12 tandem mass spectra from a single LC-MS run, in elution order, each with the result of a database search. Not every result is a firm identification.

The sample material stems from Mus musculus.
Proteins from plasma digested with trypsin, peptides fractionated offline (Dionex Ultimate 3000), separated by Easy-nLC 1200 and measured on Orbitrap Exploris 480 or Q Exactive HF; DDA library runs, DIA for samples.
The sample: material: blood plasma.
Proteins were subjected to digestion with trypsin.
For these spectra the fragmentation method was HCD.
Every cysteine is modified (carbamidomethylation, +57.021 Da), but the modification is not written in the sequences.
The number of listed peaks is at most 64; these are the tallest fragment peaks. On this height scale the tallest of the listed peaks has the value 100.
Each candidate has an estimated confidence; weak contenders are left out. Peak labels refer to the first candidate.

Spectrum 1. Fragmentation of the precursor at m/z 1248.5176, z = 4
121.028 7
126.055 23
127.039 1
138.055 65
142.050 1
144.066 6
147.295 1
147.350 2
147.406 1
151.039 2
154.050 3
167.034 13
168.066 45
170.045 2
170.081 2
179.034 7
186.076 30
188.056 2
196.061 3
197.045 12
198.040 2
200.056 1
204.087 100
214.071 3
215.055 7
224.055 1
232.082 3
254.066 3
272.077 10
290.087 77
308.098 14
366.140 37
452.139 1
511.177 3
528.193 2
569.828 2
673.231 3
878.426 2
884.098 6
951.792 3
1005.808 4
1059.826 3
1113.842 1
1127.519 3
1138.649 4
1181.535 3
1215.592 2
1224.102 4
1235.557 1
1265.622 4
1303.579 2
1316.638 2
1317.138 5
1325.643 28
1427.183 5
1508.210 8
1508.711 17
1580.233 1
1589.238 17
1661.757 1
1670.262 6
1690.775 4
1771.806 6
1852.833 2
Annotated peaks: no assignments
Top hit: unidentified
Precursor neutral mass: 4990.041 Da

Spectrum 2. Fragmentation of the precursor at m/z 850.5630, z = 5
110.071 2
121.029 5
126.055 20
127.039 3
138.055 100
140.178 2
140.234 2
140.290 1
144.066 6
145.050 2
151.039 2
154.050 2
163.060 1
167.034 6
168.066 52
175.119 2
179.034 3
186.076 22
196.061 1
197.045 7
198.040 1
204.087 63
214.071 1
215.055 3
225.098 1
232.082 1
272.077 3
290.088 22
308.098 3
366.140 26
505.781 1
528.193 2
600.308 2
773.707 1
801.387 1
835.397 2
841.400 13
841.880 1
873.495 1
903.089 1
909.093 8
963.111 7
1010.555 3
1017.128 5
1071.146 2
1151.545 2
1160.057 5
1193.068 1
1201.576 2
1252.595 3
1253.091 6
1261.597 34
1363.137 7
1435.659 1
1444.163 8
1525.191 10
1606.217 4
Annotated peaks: 175.119 is y1 +R | 873.495 is y7 | 1010.555 is y8 +H | 505.781 is y8^2 | 225.098 is b2 +HS | 138.055 is ox HexNAc fragment | 144.066 is ox HexNAc fragment | 168.066 is ox HexNAc-2H2O | 186.076 is ox HexNAc-H2O | 204.087 is ox HexNAc | 290.088 is ox NeuGc-H2O | 308.098 is ox NeuGc | 366.140 is ox HexHexNAc | 528.193 is ox Hex2HexNAc | 773.707 is Y0^3 | 841.400 is Y1^3 | 909.093 is Y2^3 | 963.111 is Y3^3 | 1017.128 is Y4^3 | 1071.146 is Y5^3 | 1160.057 is Y0^2 | 1261.597 is Y1^2 | 1363.137 is Y2^2 | 1444.163 is Y3^2 | 1525.191 is Y4^2 | 1606.217 is Y5^2 | 110.071 is imm. H
Top hit: HSIEHFNN[+1929.6719]NTDHSHLFTLR (90%)
Mass error: +3.0 ppm; From protein: Kininogen-1 (Kng1, O08677); Protein's organism: Mus musculus; Precursor neutral mass: 4247.779 Da; Residues whose order the peaks leave open: H1-S2, I3-D11, S13-L18

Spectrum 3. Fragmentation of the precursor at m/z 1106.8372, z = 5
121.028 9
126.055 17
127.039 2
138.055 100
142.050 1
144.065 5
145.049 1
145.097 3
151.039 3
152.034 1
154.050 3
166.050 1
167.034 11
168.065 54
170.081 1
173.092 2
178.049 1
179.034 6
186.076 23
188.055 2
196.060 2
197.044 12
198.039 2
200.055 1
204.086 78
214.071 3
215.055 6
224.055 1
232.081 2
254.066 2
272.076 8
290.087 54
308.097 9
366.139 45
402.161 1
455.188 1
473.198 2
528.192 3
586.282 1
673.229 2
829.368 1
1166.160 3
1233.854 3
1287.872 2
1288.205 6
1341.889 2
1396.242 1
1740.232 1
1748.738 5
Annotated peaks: no assignments
Top hit: unknown
Precursor neutral mass: 5529.150 Da

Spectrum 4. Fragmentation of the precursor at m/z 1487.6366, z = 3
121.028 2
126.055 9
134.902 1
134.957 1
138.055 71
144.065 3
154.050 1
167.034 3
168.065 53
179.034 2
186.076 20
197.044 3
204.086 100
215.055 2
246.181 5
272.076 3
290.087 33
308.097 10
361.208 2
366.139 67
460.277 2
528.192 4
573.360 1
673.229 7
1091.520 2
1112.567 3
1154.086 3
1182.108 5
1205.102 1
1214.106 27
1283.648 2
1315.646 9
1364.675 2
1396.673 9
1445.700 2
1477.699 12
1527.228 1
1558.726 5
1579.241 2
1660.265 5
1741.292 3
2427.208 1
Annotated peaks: 246.181 is y2 +VK | 361.208 is y3 +D | 460.277 is y4 +V | 573.360 is y5 +I | 138.055 is ox HexNAc fragment | 144.065 is ox HexNAc fragment | 168.065 is ox HexNAc-2H2O | 186.076 is ox HexNAc-H2O | 204.086 is ox HexNAc | 290.087 is ox NeuGc-H2O | 308.097 is ox NeuGc | 366.139 is ox HexHexNAc | 528.192 is ox Hex2HexNAc | 1112.567 is Y0^2 | 1214.106 is Y1^2 | 1315.646 is Y2^2 | 1396.673 is Y3^2 | 1477.699 is Y4^2 | 1558.726 is Y5^2 | 2427.208 is Y1
Top hit: IN[+2236.7623]VSYTGERPSSNM[+15.9949]VIVDVK (90%)
Mass error: +1.2 ppm; From protein: Pregnancy zone protein (Pzp, Q61838); Protein's organism: Mus musculus; Precursor neutral mass: 4459.888 Da; Residues whose order the peaks leave open: I1-V15, V19-K20

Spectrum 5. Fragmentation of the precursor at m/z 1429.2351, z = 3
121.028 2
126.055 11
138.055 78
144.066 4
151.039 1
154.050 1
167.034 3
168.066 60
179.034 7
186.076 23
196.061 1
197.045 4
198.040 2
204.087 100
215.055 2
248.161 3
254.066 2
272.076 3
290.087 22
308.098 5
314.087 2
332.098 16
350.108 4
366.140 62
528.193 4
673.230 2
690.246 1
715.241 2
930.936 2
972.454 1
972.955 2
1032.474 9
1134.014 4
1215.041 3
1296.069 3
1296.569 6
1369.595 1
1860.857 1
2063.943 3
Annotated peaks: no assignments
Top hit: no confident match
Precursor neutral mass: 4284.683 Da

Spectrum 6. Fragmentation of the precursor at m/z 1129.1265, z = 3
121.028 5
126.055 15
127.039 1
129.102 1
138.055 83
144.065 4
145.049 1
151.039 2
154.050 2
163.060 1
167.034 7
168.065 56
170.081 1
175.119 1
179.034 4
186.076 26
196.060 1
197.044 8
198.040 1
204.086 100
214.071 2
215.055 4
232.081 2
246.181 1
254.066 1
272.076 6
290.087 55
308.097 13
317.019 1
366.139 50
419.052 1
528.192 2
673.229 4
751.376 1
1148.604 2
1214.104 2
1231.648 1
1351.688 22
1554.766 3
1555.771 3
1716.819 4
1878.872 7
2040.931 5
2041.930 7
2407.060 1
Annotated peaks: 175.119 is y1 +R | 751.376 is y7 | 138.055 is ox HexNAc fragment | 144.065 is ox HexNAc fragment | 168.065 is ox HexNAc-2H2O | 186.076 is ox HexNAc-H2O | 204.086 is ox HexNAc | 290.087 is ox NeuGc-H2O | 308.097 is ox NeuGc | 366.139 is ox HexHexNAc | 528.192 is ox Hex2HexNAc | 1148.604 is Y0 | 1351.688 is Y1 | 1554.766 is Y2 | 1716.819 is Y3 | 1878.872 is Y4 | 2040.931 is Y5 | 1555.771 is Y2 13C | 2041.930 is Y5 13C
Top hit: ALN[+2236.7623]VTLSSMGR (90%)
Mass error: -1.9 ppm; Precursor neutral mass: 3384.358 Da; Residues whose order the peaks leave open: A1-V4, T5-G10

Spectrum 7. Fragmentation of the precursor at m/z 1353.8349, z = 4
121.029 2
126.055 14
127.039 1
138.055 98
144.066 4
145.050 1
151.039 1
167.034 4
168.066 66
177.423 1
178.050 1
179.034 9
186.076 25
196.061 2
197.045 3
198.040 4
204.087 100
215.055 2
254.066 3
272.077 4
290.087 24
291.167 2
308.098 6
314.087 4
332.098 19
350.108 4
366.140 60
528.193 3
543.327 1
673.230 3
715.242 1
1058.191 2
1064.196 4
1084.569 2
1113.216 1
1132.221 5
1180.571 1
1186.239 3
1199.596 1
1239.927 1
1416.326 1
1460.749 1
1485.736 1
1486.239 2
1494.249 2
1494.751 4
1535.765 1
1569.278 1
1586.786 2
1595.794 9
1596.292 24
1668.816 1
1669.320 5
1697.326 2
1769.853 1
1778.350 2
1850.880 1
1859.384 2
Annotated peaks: no assignments
Top hit: unknown
Precursor neutral mass: 5411.310 Da

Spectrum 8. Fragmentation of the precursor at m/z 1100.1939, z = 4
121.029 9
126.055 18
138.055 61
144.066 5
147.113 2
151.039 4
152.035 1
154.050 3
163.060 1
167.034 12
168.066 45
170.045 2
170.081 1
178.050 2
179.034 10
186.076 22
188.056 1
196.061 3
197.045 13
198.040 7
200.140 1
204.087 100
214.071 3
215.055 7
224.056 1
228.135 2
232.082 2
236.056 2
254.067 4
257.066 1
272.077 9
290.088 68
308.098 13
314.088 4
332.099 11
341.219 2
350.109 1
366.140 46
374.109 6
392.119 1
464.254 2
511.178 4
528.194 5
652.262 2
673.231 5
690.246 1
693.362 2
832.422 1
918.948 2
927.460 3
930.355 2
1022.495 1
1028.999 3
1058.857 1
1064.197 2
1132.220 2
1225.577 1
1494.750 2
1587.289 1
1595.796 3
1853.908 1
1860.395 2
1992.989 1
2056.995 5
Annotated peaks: 147.113 is y1 +K | 464.254 is y4 +GM[+15.9949]I | 693.362 is y6 +TQ | 1022.495 is y9 +SNQ | 228.135 is b2 +NL | 341.219 is b3 +I | 832.422 is b7 | 200.140 is a2 | 138.055 is ox HexNAc fragment | 144.066 is ox HexNAc fragment | 168.066 is ox HexNAc-2H2O | 186.076 is ox HexNAc-H2O | 204.087 is ox HexNAc | 290.088 is ox NeuGc-H2O | 308.098 is ox NeuGc | 366.140 is ox HexHexNAc | 528.194 is ox Hex2HexNAc | 927.460 is Y0^2 | 1028.999 is Y1^2 | 1853.908 is Y0 | 2056.995 is Y1
Top hit: NLINDYVSN[+2543.8526]QTQGM[+15.9949]IK (90%)
Mass error: -1.1 ppm; From protein: Serine protease inhibitor A3K (Serpina3k, P07759); Protein's organism: Mus musculus; Precursor neutral mass: 4396.746 Da; Residues whose order the peaks leave open: N1-L2, N4-V7, S8-Q10, T11-Q12, G13-I15

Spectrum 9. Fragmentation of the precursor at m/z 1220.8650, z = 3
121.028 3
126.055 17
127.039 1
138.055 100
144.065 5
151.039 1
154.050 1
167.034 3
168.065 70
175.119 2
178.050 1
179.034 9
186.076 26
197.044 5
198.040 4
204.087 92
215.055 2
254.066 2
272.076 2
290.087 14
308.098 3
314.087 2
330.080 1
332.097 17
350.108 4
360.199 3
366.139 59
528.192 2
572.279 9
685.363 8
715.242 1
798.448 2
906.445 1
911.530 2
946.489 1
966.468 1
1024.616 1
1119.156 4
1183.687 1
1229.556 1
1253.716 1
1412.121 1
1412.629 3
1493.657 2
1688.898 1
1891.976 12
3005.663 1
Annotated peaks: 175.119 is y1 +R | 360.199 is y3 +QG | 572.279 is y5 +PD | 685.363 is y6 +L | 798.448 is y7 +I | 911.530 is y8 +L | 1024.616 is y9 +L | 1253.716 is y12 +ASA | 138.055 is ox HexNAc fragment | 144.065 is ox HexNAc fragment | 168.065 is ox HexNAc-2H2O | 186.076 is ox HexNAc-H2O | 204.087 is ox HexNAc | 290.087 is ox NeuGc-H2O | 308.098 is ox NeuGc | 366.139 is ox HexHexNAc | 528.192 is ox Hex2HexNAc | 946.489 is Y1^2 | 1688.898 is Y0 | 1891.976 is Y1
Top hit: YTGN[+1970.6985]ASALLILPDQGR selected as M+1 (90%)
From protein: Serine protease inhibitor A3K (Serpina3k, P07759); Protein's organism: Mus musculus; Precursor neutral mass: 3659.573 Da (M+1 peak); Residues whose order the peaks leave open: Y1-N4, A5-A7, P12-D13, Q14-G15

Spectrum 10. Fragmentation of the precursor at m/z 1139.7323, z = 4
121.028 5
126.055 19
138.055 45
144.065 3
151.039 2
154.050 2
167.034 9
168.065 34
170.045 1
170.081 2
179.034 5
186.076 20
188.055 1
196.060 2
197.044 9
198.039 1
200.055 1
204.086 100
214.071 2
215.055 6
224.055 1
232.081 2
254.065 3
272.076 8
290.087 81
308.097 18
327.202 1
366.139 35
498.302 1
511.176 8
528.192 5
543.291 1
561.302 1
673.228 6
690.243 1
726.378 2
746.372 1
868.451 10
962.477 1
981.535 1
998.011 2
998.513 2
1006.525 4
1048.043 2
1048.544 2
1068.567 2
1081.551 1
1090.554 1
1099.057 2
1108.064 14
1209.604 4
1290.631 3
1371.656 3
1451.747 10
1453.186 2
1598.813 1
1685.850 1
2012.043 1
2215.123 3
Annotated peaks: 498.302 is y4 | 868.451 is y8 | 981.535 is y9 +L | 1068.567 is y10 +S | 1451.747 is y14 | 726.378 is y14^2 | 1598.813 is y15 +F | 1685.850 is y16 +S | 327.202 is b3 +VNL | 561.302 is b5 +SF | 543.291 is b5-H2O | 138.055 is ox HexNAc fragment | 144.065 is ox HexNAc fragment | 168.065 is ox HexNAc-2H2O | 186.076 is ox HexNAc-H2O | 204.086 is ox HexNAc | 290.087 is ox NeuGc-H2O | 308.097 is ox NeuGc | 366.139 is ox HexHexNAc | 528.192 is ox Hex2HexNAc | 1006.525 is Y0^2 | 1108.064 is Y1^2 | 1209.604 is Y2^2 | 1290.631 is Y3^2 | 1371.656 is Y4^2 | 2012.043 is Y0 | 2215.123 is Y1
Top hit: VN[+2543.8526]LSFPSAQSLPASDTHLK (90%)
Mass error: +2.2 ppm; From protein: Pregnancy zone protein (Pzp, Q61838); Protein's organism: Mus musculus; Precursor neutral mass: 4554.900 Da; Residues whose order the peaks leave open: V1-L3, P6-Q9, P12-D15, T16-K19

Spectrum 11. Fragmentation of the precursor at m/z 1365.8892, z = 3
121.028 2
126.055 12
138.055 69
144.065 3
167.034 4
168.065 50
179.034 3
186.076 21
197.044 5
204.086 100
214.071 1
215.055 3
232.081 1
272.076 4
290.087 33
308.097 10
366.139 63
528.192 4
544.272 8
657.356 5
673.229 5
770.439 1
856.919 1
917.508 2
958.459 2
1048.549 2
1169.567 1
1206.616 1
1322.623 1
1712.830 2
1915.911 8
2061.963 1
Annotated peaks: 544.272 is y5 | 657.356 is y6 +L | 770.439 is y7 +I | 917.508 is y8 +F | 1048.549 is y9 +M | 1206.616 is y11 +SA | 1169.567 is b11 | 138.055 is ox HexNAc fragment | 144.065 is ox HexNAc fragment | 168.065 is ox HexNAc-2H2O | 186.076 is ox HexNAc-H2O | 204.086 is ox HexNAc | 290.087 is ox NeuGc-H2O | 308.097 is ox NeuGc | 366.139 is ox HexHexNAc | 528.192 is ox Hex2HexNAc | 856.919 is Y0^2 | 958.459 is Y1^2 | 1712.830 is Y0 | 1915.911 is Y1 | 2061.963 is Y1+Fuc
Top hit: YTGN[+2382.8202]ASAMFILPDQGK (90%)
Mass error: +0.4 ppm; Precursor neutral mass: 4094.646 Da; Residues whose order the peaks leave open: Y1-A5, S6-A7, P12-K16

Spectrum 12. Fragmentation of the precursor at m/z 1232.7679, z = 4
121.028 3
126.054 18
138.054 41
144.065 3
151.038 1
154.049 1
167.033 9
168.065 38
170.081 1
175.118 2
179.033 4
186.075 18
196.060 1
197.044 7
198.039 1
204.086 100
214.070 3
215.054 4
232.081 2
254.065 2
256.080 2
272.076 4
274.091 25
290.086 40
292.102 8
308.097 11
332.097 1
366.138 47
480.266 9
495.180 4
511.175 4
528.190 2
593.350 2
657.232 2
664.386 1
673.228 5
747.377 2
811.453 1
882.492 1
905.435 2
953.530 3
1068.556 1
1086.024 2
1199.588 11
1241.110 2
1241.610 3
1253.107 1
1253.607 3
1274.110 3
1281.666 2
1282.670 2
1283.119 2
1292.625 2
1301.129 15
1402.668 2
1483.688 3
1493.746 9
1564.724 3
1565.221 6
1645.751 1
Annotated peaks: 175.118 is y1 +R | 480.266 is y4 +PAH | 593.350 is y5 +L | 664.386 is y6 +A | 811.453 is y7 +F | 882.492 is y8 +A | 953.530 is y9 +A | 1068.556 is y10 +D | 1281.666 is y12 +NV | 1493.746 is y14 +PD | 747.377 is y14^2 | 1086.024 is y21^2 | 905.435 is b9 | 138.054 is ox HexNAc fragment | 144.065 is ox HexNAc fragment | 168.065 is ox HexNAc-2H2O | 186.075 is ox HexNAc-H2O | 204.086 is ox HexNAc | 274.091 is ox NeuAc-H2O | 290.086 is ox NeuGc-H2O | 292.102 is ox NeuAc | 308.097 is ox NeuGc | 366.138 is ox HexHexNAc | 528.190 is ox Hex2HexNAc | 657.232 is ox HexHexNAcNeuAc | 1199.588 is Y0^2 | 1301.129 is Y1^2 | 1402.668 is Y2^2 | 1483.688 is Y3^2 | 1564.724 is Y4^2 | 1645.751 is Y5^2 | 1282.670 is y12 13C | 1565.221 is Y4^2 13C
Top hit: N[+2527.8577]ISEGFSGIPDNVDAAFALPAHR selected as M+2 (90%)
From protein: Vitronectin (Vtn, P29788); Protein's organism: Mus musculus; Precursor neutral mass: 4927.042 Da (M+2 peak); Residues whose order the peaks leave open: N1-I2, S3-I9, P10-D11, N12-V13, P20-H22